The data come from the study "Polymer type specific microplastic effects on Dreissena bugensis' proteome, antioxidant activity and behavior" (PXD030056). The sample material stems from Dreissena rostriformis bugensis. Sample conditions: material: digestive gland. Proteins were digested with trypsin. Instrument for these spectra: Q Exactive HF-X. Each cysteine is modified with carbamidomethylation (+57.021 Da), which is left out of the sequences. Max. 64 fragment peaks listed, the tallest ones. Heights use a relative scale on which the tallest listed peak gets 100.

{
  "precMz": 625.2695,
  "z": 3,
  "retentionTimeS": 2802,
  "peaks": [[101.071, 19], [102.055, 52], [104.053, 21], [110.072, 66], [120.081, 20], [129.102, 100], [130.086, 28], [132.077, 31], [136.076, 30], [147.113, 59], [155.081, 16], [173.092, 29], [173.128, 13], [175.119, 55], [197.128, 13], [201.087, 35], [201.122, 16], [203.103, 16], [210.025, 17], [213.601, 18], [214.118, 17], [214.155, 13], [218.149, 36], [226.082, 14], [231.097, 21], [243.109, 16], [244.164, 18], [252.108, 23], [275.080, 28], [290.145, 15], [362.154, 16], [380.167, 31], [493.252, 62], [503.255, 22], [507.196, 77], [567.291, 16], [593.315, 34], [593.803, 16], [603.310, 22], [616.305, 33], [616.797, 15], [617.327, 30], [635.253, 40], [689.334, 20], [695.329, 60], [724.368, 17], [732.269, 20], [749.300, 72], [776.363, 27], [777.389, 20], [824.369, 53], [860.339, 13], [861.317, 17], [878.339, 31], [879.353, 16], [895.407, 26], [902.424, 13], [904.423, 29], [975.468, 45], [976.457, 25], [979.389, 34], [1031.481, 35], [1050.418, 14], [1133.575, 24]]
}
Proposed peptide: HNQLMAEATENQGCDR (high, 99%)
Modified residues: only the fixed ones; Formula: C72H116N26O29S2; Mass error: +1.3 ppm; Cleavages seen: 12 of 15; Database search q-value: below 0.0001
Peak annotations: 175.119 is y1 | 290.145 is y2 | 507.196 is y4 | 635.253 is y5 | 749.300 is y6 | 878.339 is y7 | 979.389 is y8 | 1050.418 is y9 | 252.108 is b2 | 380.167 is b3 | 493.252 is b4 | 695.329 is b6 | 824.369 is b7 | 895.407 is b8 | 732.269 is y6-NH3 | 860.339 is y7-H2O | 861.317 is y7-NH3 | 362.154 is b3-H2O | 101.071 is imm. Q | 102.055 is imm. E | 104.053 is imm. M | 110.072 is imm. H